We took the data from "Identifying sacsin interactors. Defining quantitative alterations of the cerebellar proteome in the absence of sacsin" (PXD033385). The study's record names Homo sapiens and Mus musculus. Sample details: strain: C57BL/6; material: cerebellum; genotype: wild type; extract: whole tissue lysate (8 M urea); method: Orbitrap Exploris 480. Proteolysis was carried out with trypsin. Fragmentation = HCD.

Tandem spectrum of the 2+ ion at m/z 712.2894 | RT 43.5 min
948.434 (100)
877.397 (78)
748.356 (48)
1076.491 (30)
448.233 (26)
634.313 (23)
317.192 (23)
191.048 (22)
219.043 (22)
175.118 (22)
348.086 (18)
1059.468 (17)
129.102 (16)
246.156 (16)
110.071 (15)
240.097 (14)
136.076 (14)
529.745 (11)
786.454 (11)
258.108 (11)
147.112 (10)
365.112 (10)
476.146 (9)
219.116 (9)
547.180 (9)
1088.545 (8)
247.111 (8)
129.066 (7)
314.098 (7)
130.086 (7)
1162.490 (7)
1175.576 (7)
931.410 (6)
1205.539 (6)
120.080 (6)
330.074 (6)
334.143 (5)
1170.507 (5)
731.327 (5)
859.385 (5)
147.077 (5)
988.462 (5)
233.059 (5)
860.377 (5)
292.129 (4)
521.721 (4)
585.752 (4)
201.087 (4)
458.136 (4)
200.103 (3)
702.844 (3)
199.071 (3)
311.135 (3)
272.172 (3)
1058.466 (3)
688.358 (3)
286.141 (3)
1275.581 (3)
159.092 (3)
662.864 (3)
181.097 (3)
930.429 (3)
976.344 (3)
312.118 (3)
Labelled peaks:
175.12 y(1) +R
246.16 y(2) +A
317.19 y(3) +A
448.23 y(4) +M
634.31 y(5) +W
748.36 y(6) +N
877.40 y(7) +E
948.43 y(8) +A
1076.49 y(9) +Q
1205.54 y(10) +E
219.04 b(2) +DC
348.09 b(3) +E
476.15 b(4) +Q
547.18 b(5) +A
976.34 b(8) +ENW
731.33 y(6)-NH3
859.39 y(7)-H2O
860.38 y(7)-NH3
930.43 y(8)-H2O
931.41 y(8)-NH3
1059.47 y(9)-NH3
529.75 y(9)-H2O(2+)
330.07 b(3)-H2O
458.14 b(4)-H2O
191.05 a(2)
200.10 internal QA
201.09 internal AE
233.06 internal CE
240.10 internal EQ-H2O
258.11 internal EQ
159.09 immonium W
Proposed sequence: DCEQAENWMAAR - confident, 99%
Mods: none; Calculated monoisotopic mass: 1422.5656 Da; Bond coverage: 10 of 11; Measured neutral mass: 1422.564 Da; Residues the ladder does not order: D1-C2